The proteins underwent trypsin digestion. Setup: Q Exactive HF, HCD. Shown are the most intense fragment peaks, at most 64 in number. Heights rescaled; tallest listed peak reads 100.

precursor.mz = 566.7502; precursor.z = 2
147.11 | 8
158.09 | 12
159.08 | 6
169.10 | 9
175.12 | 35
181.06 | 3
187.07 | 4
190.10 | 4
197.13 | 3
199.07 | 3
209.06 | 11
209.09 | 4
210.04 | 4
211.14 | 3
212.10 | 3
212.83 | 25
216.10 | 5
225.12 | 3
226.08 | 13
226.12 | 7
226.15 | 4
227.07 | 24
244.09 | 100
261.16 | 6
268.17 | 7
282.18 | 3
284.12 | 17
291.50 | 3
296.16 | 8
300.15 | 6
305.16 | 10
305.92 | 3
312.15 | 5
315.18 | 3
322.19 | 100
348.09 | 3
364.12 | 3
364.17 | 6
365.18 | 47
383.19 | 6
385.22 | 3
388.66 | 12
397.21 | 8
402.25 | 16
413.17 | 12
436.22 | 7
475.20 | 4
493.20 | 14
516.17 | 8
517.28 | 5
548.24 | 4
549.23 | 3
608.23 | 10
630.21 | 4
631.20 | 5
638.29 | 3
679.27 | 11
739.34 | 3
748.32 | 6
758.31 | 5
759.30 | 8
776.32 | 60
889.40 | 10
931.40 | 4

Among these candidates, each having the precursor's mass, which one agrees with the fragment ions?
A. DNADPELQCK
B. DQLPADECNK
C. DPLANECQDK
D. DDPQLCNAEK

Answer: B

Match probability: 99%
Ions assigned: 147.11 (y1), 261.16 (y2), 364.17 (y3), 493.20 (y4), 608.23 (y5), 679.27 (y6), 776.32 (y7), 388.66 (y7^2), 889.40 (y8), 244.09 (b2), 475.20 (y4-H2O), 758.31 (y7-H2O), 759.30 (y7-NH3), 226.08 (b2-H2O), 227.07 (b2-NH3), 436.22 (b4-H2O), 216.10 (a2), 159.08 (AD-CO internal), 169.10 (PA internal), 187.07 (AD internal), 211.14 (LP internal), 282.18 (LPA internal), 284.12 (PAD internal), 348.09 (DEC internal), 397.21 (LPAD internal), 413.17 (PADE internal), 516.17 (PADEC internal), 630.21 (PADECN internal)